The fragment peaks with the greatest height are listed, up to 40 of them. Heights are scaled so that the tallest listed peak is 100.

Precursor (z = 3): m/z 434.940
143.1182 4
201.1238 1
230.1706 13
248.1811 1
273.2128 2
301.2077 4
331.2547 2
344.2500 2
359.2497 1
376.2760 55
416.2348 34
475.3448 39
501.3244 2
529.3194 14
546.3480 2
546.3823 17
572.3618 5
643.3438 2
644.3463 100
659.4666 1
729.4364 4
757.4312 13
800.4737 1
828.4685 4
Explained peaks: y1 +K[TMT6plex] 376.2760, y2 +V 475.3448, y3 +A 546.3823, y4 +L 659.4666, b1 +[TMT6plex]-A 301.2077, b2 +D 416.2348, b3 +I 529.3194, b4 +D 644.3463, b5 +L 757.4312, b6 +A 828.4685, y1-NH3 359.2497, a1 273.2128, a3 501.3244, a5 729.4364, a6 800.4737, intact tag 230.1706
Possible sequences:
1. [TMT6plex]-ADIDLAVK[TMT6plex]: 0.99
PTMs: a TMT 6/10/11-plex tag on the N-terminus and a TMT 6/10/11-plex tag on K8
Formula: C53[13C]8H105N11[15N]2O17
Calculated mass: 1301.7960 Da
Observed mass: 1301.798 Da

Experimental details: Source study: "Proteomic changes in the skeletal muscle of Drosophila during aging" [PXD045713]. Sample: Drosophila melanogaster. Experimental condition: run type: fraction series; strain: w1118; material: thorax (skeletal muscle), male; mixed conditions: age 1 week and 8 weeks; fraction: 15. Proteolysis was carried out with trypsin. Run on Orbitrap Fusion, fragmented with HCD.